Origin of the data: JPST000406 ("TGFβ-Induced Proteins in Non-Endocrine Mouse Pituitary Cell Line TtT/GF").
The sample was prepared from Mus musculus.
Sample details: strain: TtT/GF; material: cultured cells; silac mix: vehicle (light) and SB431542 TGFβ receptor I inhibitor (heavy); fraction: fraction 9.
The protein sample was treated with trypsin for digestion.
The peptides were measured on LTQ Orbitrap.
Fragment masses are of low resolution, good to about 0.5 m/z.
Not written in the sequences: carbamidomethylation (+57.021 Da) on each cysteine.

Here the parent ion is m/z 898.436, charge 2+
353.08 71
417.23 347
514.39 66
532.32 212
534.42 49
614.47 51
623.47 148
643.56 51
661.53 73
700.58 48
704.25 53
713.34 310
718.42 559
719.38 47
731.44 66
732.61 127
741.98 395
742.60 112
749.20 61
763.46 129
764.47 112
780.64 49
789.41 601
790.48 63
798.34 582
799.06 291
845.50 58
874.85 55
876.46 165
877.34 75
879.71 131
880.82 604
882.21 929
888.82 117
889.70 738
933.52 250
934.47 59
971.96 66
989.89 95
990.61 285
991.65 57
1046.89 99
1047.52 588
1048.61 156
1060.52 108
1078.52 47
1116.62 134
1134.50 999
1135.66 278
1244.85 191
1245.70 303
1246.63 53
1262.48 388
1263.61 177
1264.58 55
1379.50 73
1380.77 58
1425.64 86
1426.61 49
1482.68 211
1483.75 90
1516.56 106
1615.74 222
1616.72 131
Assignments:
mz,ion
417.23,y3+
532.32,y4+
661.53,y5+
718.42,y6+
789.41,y7+
876.46,y8+
933.52,y9+
990.61,y10+
1047.52,y11+
1134.50,y12+
1262.48,y13+
1425.64,y14+
713.34,y14++
1482.68,y15+
741.98,y15++
798.34,y16++
534.42,b5+
1078.52,b12+
1264.58,b14+
1379.50,b15+
1516.56,b16+
1615.74,b17+
514.39,y4-H2O+
1116.62,y12-H2O+
731.44,b7-H2O+
845.50,b9-H2O+
1060.52,b12-H2O+
889.70,parent-H2O++
719.38,y6+ isotope
790.48,y7+ isotope
877.34,y8+ isotope
934.47,y9+ isotope
991.65,y10+ isotope
1048.61,y11+ isotope
1135.66,y12+ isotope
1263.61,y13+ isotope
1426.61,y14+ isotope
1483.75,y15+ isotope
1616.72,b17+ isotope
Candidate: SLLGYQSGGGSAGEDHVR[+6.0201] - 99%
Matched intensity: 69%
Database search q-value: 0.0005
Protein: Cytochrome P450 20A1 (Cyp20a1, Q8BKE6)
Organism: Mus musculus
Order not shown by the fragments: S1-L2